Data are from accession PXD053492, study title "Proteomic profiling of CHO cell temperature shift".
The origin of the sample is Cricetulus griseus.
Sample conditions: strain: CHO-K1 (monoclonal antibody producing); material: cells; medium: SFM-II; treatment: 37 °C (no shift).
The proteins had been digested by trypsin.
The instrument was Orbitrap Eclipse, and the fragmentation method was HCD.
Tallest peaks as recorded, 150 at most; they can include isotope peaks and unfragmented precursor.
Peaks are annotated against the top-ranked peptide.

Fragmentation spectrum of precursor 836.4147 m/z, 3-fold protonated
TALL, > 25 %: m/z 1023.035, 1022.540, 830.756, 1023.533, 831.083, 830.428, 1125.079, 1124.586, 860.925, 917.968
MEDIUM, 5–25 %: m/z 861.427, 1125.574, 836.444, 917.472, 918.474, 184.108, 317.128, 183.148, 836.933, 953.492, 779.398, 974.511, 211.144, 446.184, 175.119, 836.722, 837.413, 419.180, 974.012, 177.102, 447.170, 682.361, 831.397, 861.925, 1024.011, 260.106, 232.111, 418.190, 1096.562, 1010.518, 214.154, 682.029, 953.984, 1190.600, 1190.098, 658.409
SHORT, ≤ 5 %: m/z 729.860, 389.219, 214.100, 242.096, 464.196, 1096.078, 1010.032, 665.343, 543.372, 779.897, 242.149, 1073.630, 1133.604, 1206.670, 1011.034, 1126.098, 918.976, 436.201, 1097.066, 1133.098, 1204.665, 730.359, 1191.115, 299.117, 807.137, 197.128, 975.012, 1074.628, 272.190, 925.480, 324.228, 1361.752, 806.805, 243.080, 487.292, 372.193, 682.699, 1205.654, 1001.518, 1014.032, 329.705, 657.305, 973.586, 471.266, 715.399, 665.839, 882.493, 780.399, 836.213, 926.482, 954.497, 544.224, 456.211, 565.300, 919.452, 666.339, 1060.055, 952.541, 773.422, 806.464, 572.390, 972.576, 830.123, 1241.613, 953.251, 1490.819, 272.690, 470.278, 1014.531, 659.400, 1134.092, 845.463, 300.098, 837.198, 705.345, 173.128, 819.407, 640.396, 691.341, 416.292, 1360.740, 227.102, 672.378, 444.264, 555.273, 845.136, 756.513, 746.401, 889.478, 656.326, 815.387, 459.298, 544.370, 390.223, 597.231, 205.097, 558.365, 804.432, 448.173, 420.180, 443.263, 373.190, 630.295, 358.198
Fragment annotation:
ion	m/z
y1+	175.119
y4+	543.372
y4++	272.190
y5+	658.409
y5++	329.705
y6+	773.422
y9++	565.300
y11++	665.343
y12++	729.860
y13++	779.398
y14++	860.925
y15++	917.472
y16++	974.012
y17++	1022.540
y18++	1096.078
y19++	1124.586
y20++	1190.098
b2+	260.106
b3+	317.128
b4+	464.196
y5-H2O+	640.396
y10-NH3+	1241.613
y17-NH3++	1014.032
b2-H2O+	242.096
b2-NH3+	243.080
b3-H2O+	299.117
b3-NH3+	300.098
b4-H2O+	446.184
b4-NH3+	447.170
b5-NH3+	544.224
b6-H2O+	656.326
b6-NH3+	657.305
a2+	232.111
a4+	436.201
prec-H2O+++	830.428
internal GF-CO	177.102
internal PL-CO	183.148
internal GF	205.097
internal PL	211.144
internal PLI	324.228
internal PLIY	487.292
internal PLIYVE	715.399
y4++ iso1	272.690
b4-NH3+ iso1	448.173
y11++ iso1	665.839
y11++ iso2	666.339
y12++ iso1	730.359
y13++ iso1	779.897
y13++ iso2	780.399
prec-H2O+++ iso1	830.756
prec-H2O+++ iso2	831.083
y14++ iso1	861.427
y14++ iso2	861.925
y15++ iso1	917.968
y15++ iso2	918.474
y15++ iso3	918.976
y16++ iso1	974.511
y16++ iso2	975.012
y17-NH3++ iso1	1014.531
y17++ iso1	1023.035
y17++ iso2	1023.533
y19++ iso1	1125.079
y19++ iso2	1125.574
y20++ iso1	1190.600
Call: QMGFPLIYVEAEQVEDDRVLR - high
Mods: none
Chemical formula: C111H175N29O35S
Monoisotopic mass: 2506.2526 Da
Explained intensity: 73%
Bond coverage: 15 of 20
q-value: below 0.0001
Precursor neutral mass: 2506.222 Da
Order taken from the database: A11-E12, Q13-E15, R18-L20